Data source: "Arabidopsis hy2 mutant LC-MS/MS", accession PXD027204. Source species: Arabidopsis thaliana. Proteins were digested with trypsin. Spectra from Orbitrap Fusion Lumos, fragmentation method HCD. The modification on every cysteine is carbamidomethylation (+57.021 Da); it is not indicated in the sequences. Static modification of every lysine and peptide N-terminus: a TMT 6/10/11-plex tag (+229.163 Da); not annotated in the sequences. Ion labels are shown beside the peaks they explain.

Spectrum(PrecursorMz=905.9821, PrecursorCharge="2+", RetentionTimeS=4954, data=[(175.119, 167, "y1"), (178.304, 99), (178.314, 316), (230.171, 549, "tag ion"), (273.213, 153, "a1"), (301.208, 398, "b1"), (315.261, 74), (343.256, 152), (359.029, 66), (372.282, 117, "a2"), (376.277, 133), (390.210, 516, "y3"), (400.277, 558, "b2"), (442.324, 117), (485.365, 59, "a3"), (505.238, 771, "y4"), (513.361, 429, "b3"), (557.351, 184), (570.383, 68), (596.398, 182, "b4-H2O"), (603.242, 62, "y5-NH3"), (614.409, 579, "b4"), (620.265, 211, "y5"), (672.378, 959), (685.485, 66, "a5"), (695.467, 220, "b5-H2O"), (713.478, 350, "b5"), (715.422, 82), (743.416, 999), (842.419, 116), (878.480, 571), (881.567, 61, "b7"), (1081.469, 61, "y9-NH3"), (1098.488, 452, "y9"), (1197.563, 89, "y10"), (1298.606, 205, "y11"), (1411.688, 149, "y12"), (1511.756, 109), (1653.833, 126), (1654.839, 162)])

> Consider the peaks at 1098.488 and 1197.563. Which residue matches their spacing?
The separation is 99.075, consistent with valine (V) at residue mass 99.068.

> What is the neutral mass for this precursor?
The expression (m/z − 1.00728) × 2 evaluates to 1809.950 Da.

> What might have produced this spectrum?
AVITVPAYFN[Deamidated]DSQR (very high, 99%)